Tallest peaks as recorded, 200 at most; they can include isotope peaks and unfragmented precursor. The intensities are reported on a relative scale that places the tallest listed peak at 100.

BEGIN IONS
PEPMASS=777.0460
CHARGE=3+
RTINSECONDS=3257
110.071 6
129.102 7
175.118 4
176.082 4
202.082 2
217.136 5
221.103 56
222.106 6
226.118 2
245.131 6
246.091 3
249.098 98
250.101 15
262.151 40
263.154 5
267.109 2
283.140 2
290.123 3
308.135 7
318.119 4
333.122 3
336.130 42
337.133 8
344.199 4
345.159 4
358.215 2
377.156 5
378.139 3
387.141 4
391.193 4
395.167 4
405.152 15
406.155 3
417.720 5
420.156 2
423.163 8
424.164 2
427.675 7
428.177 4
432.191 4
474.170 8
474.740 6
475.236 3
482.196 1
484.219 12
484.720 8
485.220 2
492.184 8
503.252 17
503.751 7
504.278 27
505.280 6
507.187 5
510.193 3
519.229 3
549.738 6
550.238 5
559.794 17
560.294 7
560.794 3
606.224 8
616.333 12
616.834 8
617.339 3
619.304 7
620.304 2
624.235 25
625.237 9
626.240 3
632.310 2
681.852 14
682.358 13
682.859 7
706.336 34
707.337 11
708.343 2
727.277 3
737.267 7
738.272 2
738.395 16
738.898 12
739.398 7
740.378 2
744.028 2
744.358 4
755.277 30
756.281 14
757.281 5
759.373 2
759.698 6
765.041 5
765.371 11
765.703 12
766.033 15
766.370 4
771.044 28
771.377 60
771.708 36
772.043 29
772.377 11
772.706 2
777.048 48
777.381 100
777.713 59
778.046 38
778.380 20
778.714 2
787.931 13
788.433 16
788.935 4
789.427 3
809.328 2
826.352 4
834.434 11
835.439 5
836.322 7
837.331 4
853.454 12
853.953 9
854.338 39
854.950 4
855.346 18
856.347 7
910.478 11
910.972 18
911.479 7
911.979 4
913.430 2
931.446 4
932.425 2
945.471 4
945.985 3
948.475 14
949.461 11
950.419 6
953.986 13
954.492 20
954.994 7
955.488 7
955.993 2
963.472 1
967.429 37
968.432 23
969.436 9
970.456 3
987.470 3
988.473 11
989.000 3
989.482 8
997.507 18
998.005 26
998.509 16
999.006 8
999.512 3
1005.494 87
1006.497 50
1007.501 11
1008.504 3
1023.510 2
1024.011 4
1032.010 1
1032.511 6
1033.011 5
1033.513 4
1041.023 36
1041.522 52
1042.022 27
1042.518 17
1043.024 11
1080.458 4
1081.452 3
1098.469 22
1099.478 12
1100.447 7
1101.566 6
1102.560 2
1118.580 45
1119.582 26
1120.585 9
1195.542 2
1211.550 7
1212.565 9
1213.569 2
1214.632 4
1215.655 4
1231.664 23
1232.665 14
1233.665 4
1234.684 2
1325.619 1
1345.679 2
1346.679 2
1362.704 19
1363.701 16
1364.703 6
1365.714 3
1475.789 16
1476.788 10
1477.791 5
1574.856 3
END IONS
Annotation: 110.071 -> imm(H); 175.118 -> y1; 202.082 -> SN internal; 217.136 -> IM-CO internal; 221.103 -> a2; 222.106 -> a2 iso1; 245.131 -> IM internal; 246.091 -> NM internal; 249.098 -> b2; 250.101 -> b2 iso1; 262.151 -> y2; 263.154 -> y2 iso1; 308.135 -> a3; 318.119 -> b3-H2O; 333.122 -> SNM internal; 336.130 -> b3; 337.133 -> b3 iso1; 344.199 -> MVI internal; 345.159 -> y6-NH3 2+; 358.215 -> IML internal; 378.139 -> b7 2+; 391.193 -> y3; 395.167 -> a4; 405.152 -> b4-H2O; 406.155 -> b4-H2O iso1; 417.720 -> y7 2+; 420.156 -> SSNM internal; 423.163 -> b4; 424.164 -> b4 iso1; 427.675 -> b8 2+; 428.177 -> b8 2+ iso1; 432.191 -> SNMV internal; 474.740 -> y8 2+; 482.196 -> a5; 484.219 -> b9 2+; 484.720 -> b9 2+ iso1; 485.220 -> b9 2+ iso2; 492.184 -> b5-H2O; 503.252 -> y9 2+; 503.751 -> y9 2+ iso1; 504.278 -> y4; 505.280 -> y4 iso1; 510.193 -> b5; 549.738 -> b10 2+; 550.238 -> b10 2+ iso1; 559.794 -> y10 2+; 560.294 -> y10 2+ iso1; 560.794 -> y10 2+ iso2; 606.224 -> b6-H2O; 616.333 -> y11 2+; 616.834 -> y11 2+ iso1; 617.339 -> y11 2+ iso2; 619.304 -> y5; 620.304 -> y5 iso1; 624.235 -> b6; 625.237 -> b6 iso1; 626.240 -> b6 iso2; 681.852 -> y12 2+; 682.358 -> y12 2+ iso1; 682.859 -> y12 2+ iso2; 706.336 -> y6; 707.337 -> y6 iso1; 708.343 -> y6 iso2; 727.277 -> a7; 737.267 -> b7-H2O; 738.272 -> b7-H2O iso1; 738.395 -> y13 2+; 738.898 -> y13 2+ iso1; 739.398 -> y13 2+ iso2; 755.277 -> b7; 756.281 -> b7 iso1; 757.281 -> b7 iso2; 771.044 -> parent-H2O 3+; 771.377 -> parent-NH3 3+; 771.708 -> parent-NH3 3+ iso1; 772.043 -> parent-NH3 3+ iso2; 772.377 -> parent-NH3 3+ iso3; 777.048 -> parent 3+; 777.381 -> parent 3+ iso1; 777.713 -> parent 3+ iso2; 778.046 -> parent 3+ iso3; 787.931 -> y14 2+; 788.433 -> y14 2+ iso1; 788.935 -> y14 2+ iso2; 826.352 -> a8; 834.434 -> y7; 835.439 -> y7 iso1; 853.454 -> y15 2+; 853.953 -> y15 2+ iso1; 854.338 -> b8; 855.346 -> b8 iso1; 856.347 -> b8 iso2; 910.478 -> y16 2+; 910.972 -> y16 2+ iso1; 911.479 -> y16 2+ iso2; 911.979 -> y16 2+ iso3; 913.430 -> b17 2+; 931.446 -> y8-NH3; 945.471 -> y17-NH3 2+; 948.475 -> y8; 953.986 -> y17 2+; 954.492 -> y17 2+ iso1; 954.994 -> y17 2+ iso2; 955.488 -> y17 2+ iso3; 967.429 -> b9; 968.432 -> b9 iso1; 969.436 -> b9 iso2; 988.473 -> y9-NH3; 989.000 -> y18-NH3 2+; 989.482 -> y9-NH3 iso1; 997.507 -> y18 2+; 998.005 -> y18 2+ iso1; 998.509 -> y18 2+ iso2; 999.006 -> y18 2+ iso3; 1005.494 -> y9; 1006.497 -> y9 iso1; 1007.501 -> y9 iso2; 1008.504 -> y9 iso3; 1032.010 -> y19-H2O 2+; 1032.511 -> y19-NH3 2+; 1033.011 -> y19-NH3 2+ iso1; 1033.513 -> y19-NH3 2+ iso2; 1041.023 -> y19 2+; 1041.522 -> y19 2+ iso1; 1042.022 -> y19 2+ iso2; 1042.518 -> y19 2+ iso3; 1080.458 -> b10-H2O; 1081.452 -> b10-H2O iso1; 1098.469 -> b10; 1099.478 -> b10 iso1; 1118.580 -> y10; 1119.582 -> y10 iso1; 1120.585 -> y10 iso2; 1211.550 -> b11; 1214.632 -> y11-NH3; 1231.664 -> y11; 1232.665 -> y11 iso1; 1233.665 -> y11 iso2; 1345.679 -> y12-NH3; 1346.679 -> y12-NH3 iso1; 1362.704 -> y12; 1363.701 -> y12 iso1; 1364.703 -> y12 iso2; 1365.714 -> y12 iso3; 1475.789 -> y13; 1476.788 -> y13 iso1; 1477.791 -> y13 iso2; 1574.856 -> y14
Call: [-17.0265]-QHSSSNMVIMLIGNKSDLESR (0.99)
Modifications: cyclisation to pyroglutamate on the N-terminus; Molecular formula: C96H161N29O34S2; Precursor mass error: -1.7 ppm; Matched intensity: 90%; Bond coverage: 19 of 20; Taxon: Homo sapiens; Precursor neutral mass: 2328.116 Da

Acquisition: Biological source: Homo sapiens. Proteins were digested with trypsin. Precursor fragmentation: HCD.